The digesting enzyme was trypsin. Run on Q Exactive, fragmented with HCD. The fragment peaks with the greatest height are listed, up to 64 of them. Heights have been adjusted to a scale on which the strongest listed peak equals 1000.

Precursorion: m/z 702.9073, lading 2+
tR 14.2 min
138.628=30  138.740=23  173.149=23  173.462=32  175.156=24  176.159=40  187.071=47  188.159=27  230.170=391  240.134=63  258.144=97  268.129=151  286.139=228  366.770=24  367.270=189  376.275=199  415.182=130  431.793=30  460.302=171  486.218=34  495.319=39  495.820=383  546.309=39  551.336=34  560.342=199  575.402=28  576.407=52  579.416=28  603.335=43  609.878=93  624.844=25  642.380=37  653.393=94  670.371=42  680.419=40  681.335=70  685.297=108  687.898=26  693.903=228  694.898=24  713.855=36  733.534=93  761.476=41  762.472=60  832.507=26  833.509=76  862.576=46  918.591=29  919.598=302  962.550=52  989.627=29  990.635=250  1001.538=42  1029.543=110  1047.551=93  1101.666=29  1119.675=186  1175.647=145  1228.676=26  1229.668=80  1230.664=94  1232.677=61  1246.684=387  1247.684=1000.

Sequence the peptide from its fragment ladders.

A precursor at m/z 702.9073 with charge 2+ means a neutral mass of 1403.800 Da.

The y series is read from the C-terminus and starts from water plus a proton (19.018):
y1 376.275: +357.257 = K(+229.16)
y2 733.534: +357.259 = K(+229.16)
y3 862.576: +129.042 = E
y4 919.598: +57.022 = G
y5 990.635: +71.037 = A
y6 1119.675: +129.040 = E
Mass difference, last y ion to MH+: 285.13 = a mass that would fit E + R, or V + W

Here is the b series, read from the N-terminus and starting from a proton (1.007):
b 187.071: +186.064 = a mass that would fit W, or A + D, or E + G
b 286.139: +99.068 = V
b 415.182: +129.043 = E
b 486.218: +71.036 = A
b 1029.543: +543.325 = a mass that would fit K(+229.16) + W
Step from the final b ion to the whole peptide (MH+ - H2O): 357.25 = K(+229.16)

Putting the steps together: [186.064 Da]VEAGEK[+229.1629]K[+229.1629]. This is not a full sequence.

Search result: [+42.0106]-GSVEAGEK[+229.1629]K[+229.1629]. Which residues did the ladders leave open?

[+42.0106]-GS weighs 186.064, for the gap of 186.064.
Its calculated mass is 1403.803 Da, and the precursor gives 1403.800.

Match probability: 99%
Fragment ions: 230.170 [whole tag], 495.820 [y(5)++], 919.598 [y(4)], 990.635 [y(5)], 286.139 [b(3)], 693.903 [parent-H2O++], 376.275 [y(1)], 560.342 [y(6)++], 1119.675 [y(6)], 460.302 [y(4)++], 268.129 [b(3)-H2O], 415.182 [b(4)], 1029.543 [b(8)], 258.144 [a(3)], 653.393 [y(8)++], 733.534 [y(2)], 609.878 [y(7)++], 187.071 [b(2)], 862.576 [y(3)], 486.218 [b(5)], 551.336 [y(6)-H2O++], 1101.666 [y(6)-H2O]